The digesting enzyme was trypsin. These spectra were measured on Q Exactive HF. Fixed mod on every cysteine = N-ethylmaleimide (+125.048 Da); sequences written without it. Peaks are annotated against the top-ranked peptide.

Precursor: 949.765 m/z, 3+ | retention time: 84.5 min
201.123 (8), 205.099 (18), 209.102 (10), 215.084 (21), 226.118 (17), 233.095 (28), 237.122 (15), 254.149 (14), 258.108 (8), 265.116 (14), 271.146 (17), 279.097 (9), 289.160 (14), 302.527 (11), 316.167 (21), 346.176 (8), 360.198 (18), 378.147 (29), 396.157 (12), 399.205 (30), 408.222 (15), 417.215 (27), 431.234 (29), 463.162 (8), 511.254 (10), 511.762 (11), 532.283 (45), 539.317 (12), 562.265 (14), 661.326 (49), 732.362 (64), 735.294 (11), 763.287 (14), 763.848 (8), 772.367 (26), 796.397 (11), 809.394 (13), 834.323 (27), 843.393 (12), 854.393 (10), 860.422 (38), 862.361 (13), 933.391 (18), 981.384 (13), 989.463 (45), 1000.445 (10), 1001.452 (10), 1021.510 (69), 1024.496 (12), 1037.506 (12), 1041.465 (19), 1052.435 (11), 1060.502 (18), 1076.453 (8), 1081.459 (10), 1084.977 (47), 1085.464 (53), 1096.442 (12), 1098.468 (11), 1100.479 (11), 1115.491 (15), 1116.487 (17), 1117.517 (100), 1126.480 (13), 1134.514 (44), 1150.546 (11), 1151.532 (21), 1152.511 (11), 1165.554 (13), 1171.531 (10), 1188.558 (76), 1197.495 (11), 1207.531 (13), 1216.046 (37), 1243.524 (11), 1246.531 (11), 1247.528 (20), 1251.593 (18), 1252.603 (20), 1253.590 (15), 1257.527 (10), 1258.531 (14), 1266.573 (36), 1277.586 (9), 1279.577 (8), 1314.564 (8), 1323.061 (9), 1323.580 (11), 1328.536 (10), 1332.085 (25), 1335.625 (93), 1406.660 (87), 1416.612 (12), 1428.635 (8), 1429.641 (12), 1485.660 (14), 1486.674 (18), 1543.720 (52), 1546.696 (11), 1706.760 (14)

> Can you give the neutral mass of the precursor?
2846.273 Da, the result of (m/z minus 1.00728) times 3.

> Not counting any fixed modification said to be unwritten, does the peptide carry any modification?
No, none.

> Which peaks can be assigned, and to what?
- y2, 289.160
- y3, 360.198
- y4, 431.234
- y5, 532.283
- y6, 661.326
- y7, 732.362
- y8, 860.422
- y9, 989.463
- y10, 1060.502
- y11, 1117.517
- y12, 1188.558
- y13, 1335.625
- y14, 1406.660
- y15, 1543.720
- y15++, 772.367
- y16, 1706.760
- y18++, 1041.465
- y19++, 1084.977
- y20++, 1134.514
- y21++, 1216.046
- y22++, 1266.573
- y23++, 1332.085
- b3, 316.167
- b4, 417.215
- y8-NH3, 843.393
- y11-NH3, 1100.479
- y12-NH3, 1171.531
- y15-NH3++, 763.848
- y19-NH3++, 1076.453
- y21-NH3++, 1207.531
- y23-H2O++, 1323.061
- y23-NH3++, 1323.580
- b4-H2O, 399.205
- b5-H2O, 562.265
- b19-NH3++, 1085.464
- internal MT-CO, 205.099
- internal HA, 209.102
- internal MT-H2O, 215.084
- internal MT, 233.095
- internal TY-CO, 237.122
- internal EQ, 258.108
- internal TY, 265.116
- internal IMT, 346.176
- internal MTY-H2O, 378.147
- internal MTY, 396.157
- internal SCF, 463.162

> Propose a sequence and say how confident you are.
AIMTYVSCFYHAFAGAEQAETAANR, confident, 99%

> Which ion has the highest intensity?
Peak at m/z 1117.517, assigned y11: the last 11 residues (GAEQAETAANR), charge 1+.

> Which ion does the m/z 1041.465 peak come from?
At m/z 1041.465 the ion is y18++, which denotes the last 18 residues (CFYHAFAGAEQAETAANR), charge 2+.

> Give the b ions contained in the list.
b3 and b4.

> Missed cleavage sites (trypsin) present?
No.